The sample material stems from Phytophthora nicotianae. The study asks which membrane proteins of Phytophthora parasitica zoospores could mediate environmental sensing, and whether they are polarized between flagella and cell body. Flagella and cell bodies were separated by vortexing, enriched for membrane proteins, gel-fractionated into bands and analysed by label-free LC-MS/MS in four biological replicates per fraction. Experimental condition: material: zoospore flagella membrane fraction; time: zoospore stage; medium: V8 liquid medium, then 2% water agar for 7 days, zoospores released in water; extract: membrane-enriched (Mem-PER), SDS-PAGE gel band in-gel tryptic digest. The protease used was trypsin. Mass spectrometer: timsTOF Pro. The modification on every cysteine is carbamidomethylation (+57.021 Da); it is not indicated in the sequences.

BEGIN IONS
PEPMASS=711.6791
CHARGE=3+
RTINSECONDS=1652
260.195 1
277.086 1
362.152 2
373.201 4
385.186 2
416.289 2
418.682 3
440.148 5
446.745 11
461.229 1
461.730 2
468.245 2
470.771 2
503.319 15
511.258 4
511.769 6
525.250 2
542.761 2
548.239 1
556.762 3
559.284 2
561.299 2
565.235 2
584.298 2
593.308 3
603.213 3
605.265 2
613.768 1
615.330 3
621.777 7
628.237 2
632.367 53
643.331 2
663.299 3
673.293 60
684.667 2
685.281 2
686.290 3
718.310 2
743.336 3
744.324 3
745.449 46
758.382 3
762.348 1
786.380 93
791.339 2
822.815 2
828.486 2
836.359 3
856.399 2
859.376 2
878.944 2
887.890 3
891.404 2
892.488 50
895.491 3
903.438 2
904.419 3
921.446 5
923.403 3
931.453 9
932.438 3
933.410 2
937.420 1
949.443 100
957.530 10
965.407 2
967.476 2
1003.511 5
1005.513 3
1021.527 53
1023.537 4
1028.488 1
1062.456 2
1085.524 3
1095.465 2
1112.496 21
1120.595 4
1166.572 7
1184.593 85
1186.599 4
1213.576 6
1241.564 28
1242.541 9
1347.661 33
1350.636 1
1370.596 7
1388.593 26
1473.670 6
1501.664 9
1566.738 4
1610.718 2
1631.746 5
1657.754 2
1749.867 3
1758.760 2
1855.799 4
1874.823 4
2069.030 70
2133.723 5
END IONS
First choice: TREGNDLYYEM[Oxidation]IESGVIK (99%)
Chemical formula: C92H145N23O33S; Theoretical neutral mass: 2132.0096 Da; Precursor error: +2.8 ppm; Bonds covered: 11 of 17; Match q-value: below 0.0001; Source protein: ATP synthase subunit beta (AM587_10013144, W2GK80); Residues: 208-225; Order not shown by the fragments: T1-D6, I17-K18
Peak identities: 949.443 [b8], 786.380 [b7], 1184.593 [y10], 673.293 [b6], 632.367 [y6], 1021.527 [y9], 892.488 [y8], 745.449 [y7], 1347.661 [y11], 1241.564 [b10], 1388.593 [b11], 1112.496 [b9], 503.319 [y5], 446.745 [y8 2+], 957.530 [y9-CH4SO], 1501.664 [b12], 1370.596 [b11-H2O], 1166.572 [y10-H2O], 1473.670 [a12], 440.148 [internal-YEM[Oxidation]], 1003.511 [y9-H2O], 921.446 [a8], 511.258 [y9 2+], 1855.799 [b16-H2O], 1120.595 [y10-CH4SO], 556.762 [b9 2+], 686.290 [b11-NH3 2+], 887.890 [b15 2+], 615.330 [y6-NH3], 603.213 [internal-YYEM[Oxidation]], 758.382 [a7], 416.289 [y4], 859.376 [b14 2+], 584.298 [y10-NH3 2+], 828.486 [y8-CH4SO], 385.186 [b7-NH3 2+], 1095.465 [b9-NH3], 548.239 [b9-NH3 2+], 937.420 [b16 2+], 260.195 [y2], 277.086 [internal-EM[Oxidation]]